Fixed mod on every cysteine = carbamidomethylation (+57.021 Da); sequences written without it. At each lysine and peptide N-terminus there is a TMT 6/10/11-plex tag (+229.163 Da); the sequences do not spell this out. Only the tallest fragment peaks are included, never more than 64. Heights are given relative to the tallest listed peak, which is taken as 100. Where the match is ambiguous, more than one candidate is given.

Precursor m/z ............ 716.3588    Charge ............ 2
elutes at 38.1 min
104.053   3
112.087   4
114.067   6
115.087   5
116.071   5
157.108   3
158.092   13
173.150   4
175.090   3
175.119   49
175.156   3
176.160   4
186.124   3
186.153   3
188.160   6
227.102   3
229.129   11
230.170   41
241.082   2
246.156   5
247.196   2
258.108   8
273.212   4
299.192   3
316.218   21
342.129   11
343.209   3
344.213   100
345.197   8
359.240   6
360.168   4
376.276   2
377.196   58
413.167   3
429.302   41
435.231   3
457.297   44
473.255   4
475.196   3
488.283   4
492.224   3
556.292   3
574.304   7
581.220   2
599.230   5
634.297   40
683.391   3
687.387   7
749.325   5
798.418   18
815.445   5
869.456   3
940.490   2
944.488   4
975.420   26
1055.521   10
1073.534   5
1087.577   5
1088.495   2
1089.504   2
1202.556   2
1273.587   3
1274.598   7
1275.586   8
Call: NIPEDAADMAR 99%
Modifications: only the fixed ones; Elemental formula: C56[13C]4H99N16[15N]O21S; Matched intensity: 79%; Backbone bonds with an ion: 9 of 10; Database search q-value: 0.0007; Protein: Bifunctional purine biosynthesis protein ATIC (Atic, Q9CWJ9); Organism: Mus musculus; Measured neutral mass: 1430.703 Da; Order not shown by the fragments: P3-E4
Fragment ions: M immonium at 104.053 | R-NH3 immonium at 112.087 | y1-H2O at 157.108 | y1-NH3 at 158.092 | y1 at 175.119 | int PE at 227.102 | y2-NH3 at 229.129 | cleaved tag at 230.170 | y2 at 246.156 | int DAA at 258.108 | a1 at 316.218 | int PED at 342.129 | b1 at 344.213 | y3-NH3 at 360.168 | y3 at 377.196 | int PEDA at 413.167 | a2 at 429.302 | b2 at 457.297 | y4-NH3 at 475.196 | y4 at 492.224 | int PEDAAD at 599.230 | y6 at 634.297 | b4 at 683.391 | y7 at 749.325 | b5 at 798.418 | b6 at 869.456 | b7 at 940.490 | y9 at 975.420 | b8 at 1055.521 | y10 at 1088.495 | y10 13C at 1089.504
Likely also present: DQTLQEELAR (2+, m/z 716.39): y3 at 359.240 | b2 at 473.255 | y4 at 488.283 | b3 at 574.304 | b4 at 687.387 | b5 at 815.445 | b6 at 944.488 | b7 at 1073.534 | y9 at 1087.577

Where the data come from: Taxonomy: Mus musculus. Experimental condition: strain: C57BL/6 background; material: tibialis anterior muscle; health: mixed: healthy and Duchenne muscular dystrophy models; time: 16 weeks of age; multiplexed genotypes: wild type, mdx, mdx52 (3 mice each); fraction: IEF fraction 16. Peptides were generated by digestion with trypsin. Instrument: Q Exactive; fragmentation: HCD.